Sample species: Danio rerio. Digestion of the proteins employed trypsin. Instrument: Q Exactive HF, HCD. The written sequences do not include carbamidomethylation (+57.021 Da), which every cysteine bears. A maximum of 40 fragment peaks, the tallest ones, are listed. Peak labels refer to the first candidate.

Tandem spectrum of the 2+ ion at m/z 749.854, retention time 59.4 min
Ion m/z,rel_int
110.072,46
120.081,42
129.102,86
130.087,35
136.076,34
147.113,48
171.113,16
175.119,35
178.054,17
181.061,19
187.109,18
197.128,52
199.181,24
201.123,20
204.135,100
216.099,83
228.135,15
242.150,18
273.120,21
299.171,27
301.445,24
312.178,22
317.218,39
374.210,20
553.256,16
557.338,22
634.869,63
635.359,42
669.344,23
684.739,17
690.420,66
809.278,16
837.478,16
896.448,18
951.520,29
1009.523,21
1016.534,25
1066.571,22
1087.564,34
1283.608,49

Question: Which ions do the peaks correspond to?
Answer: 147.113 [y_1], 204.135 [y_2], 317.218 [y_3], 690.420 [y_6], 837.478 [y_7], 951.520 [y_9], 1066.571 [y_10], 1283.608 [y_12], 216.099 [b_2], 273.120 [b_3], 809.278 [b_8], 129.102 [y_1-H2O], 130.087 [y_1-NH3], 187.109 [y_2-NH3], 171.113 [internal IG], 374.210 [internal PYL], 120.081 [F immonium], 136.076 [Y immonium]

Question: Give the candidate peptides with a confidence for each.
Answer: SQGCDGGFPYLIGK
Estimated confidence: confident